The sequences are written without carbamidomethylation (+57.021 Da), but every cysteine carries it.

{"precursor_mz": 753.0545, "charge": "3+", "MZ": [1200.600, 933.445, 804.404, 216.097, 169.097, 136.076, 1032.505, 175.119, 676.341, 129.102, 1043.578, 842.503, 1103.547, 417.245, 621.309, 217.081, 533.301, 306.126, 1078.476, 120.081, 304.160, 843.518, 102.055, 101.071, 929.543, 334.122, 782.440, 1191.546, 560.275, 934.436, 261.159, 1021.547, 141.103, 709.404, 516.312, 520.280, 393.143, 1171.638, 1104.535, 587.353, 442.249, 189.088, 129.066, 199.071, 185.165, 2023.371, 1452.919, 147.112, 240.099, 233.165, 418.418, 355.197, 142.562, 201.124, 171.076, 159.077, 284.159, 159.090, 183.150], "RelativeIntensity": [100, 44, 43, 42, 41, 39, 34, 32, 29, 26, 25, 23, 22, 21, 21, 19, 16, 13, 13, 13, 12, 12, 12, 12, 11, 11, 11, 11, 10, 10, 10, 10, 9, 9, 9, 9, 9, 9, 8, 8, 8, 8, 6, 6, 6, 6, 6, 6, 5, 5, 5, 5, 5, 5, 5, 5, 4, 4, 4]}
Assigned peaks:
mz,ion
101.071,Q immonium
102.055,E immonium
129.066,int AG
141.103,int PA-CO
169.097,int PA
175.119,y1
189.088,a2
199.071,b2-H2O
201.124,int VT
217.081,b2
304.160,y2
355.197,int SPAV
417.245,y3
442.249,b9^2
516.312,y4
520.280,b11-H2O^2
676.341,y5
782.440,b8
804.404,y6
933.445,y7
1032.505,y8
1103.547,y9
1200.600,y10
Candidate: DTAGKPIVTSSPAVEQCVIER
Probability correct: 99%
Not ruled out: n/a
Modifications: only the fixed ones | Monoisotopic mass: 2256.1420 Da | Cleavages seen: 13 of 20 | Protein match: Carbohydrate-binding/sugar hydrolysis domain-containing protein (Tb11.47.0011, Q387B4) | Organism: Trypanosoma brucei | Observed mass: 2256.142 Da | Order not fixed by the main ion series: D1-T2, A3-V8

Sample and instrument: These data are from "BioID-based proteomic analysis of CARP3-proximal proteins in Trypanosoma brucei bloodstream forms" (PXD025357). The sample was obtained from Trypanosoma brucei. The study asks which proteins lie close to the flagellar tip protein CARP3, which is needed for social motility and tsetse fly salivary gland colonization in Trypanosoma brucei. Conditions of this sample: material: cells; time: bloodstream form. The proteins underwent trypsin digestion. The data come from Q Exactive. The software merged each recognised isotope cluster into one peak at charge 1.